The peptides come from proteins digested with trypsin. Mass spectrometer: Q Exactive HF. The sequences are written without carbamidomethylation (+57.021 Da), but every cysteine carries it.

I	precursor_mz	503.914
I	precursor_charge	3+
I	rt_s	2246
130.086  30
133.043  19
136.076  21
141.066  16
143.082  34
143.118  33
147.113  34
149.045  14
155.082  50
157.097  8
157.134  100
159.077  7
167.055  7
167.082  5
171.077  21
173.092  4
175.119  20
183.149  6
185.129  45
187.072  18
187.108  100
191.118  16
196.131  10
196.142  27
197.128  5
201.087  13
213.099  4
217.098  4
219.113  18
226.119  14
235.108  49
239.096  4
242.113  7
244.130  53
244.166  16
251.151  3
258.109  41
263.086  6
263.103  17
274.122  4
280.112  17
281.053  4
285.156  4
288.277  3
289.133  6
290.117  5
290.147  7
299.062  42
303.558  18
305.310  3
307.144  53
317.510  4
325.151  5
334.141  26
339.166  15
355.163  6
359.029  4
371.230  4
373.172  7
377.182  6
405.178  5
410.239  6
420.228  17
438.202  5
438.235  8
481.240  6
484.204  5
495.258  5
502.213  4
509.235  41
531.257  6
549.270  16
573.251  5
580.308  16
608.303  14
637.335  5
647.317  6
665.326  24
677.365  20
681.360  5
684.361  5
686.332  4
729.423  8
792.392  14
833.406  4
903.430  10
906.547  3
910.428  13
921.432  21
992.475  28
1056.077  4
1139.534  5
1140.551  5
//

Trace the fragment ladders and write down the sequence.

The precursor sits at m/z 503.914 with charge 3+, so the neutral mass is 1508.720 Da.

The y-ion series, read from the C-terminus, with a start of 19.018 (water plus a proton):
y1 147.113: +128.095 = K
y2 307.144: +160.031 = C(+57.02)
y3 420.228: +113.084 = L/I
y4 549.270: +129.042 = E
y5 677.365: +128.095 = K
y6 792.392: +115.027 = D
y7 921.432: +129.040 = E
y8 992.475: +71.043 = A
y9 1139.534: +147.059 = F
Beyond the last y ion, up to the whole peptide (MH+): 370.19 = a stretch of undetermined residues

These singly charged ions give only part of the sequence: <370.19>FAEDKELCK. Read L as L or I.

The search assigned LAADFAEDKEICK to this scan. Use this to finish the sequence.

- LAAD: calculated 370.185, observed 370.19
The peptide's calculated mass is 1508.718 Da.

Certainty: 99%
Peak annotations: a2 (157.134), y2 (307.144), b2 (185.129), int(AAD) (258.109), y1 (147.113), y1-NH3 (130.086), y8 (992.475), int(ADF) (334.141), y7 (921.432), y5 (677.365), C(cam) immonium (133.043), y3 (420.228), y4 (549.270), y6 (792.392), y7-H2O (903.430), int(EDK) (373.172), y4-H2O (531.257), y2-H2O (289.133), int(EDK-H2O) (355.163), b9++ (481.240), y2-NH3 (290.117), y9 (1139.534), int(AADF) (405.178), int(KEI) (371.230), int(EDKE) (502.213)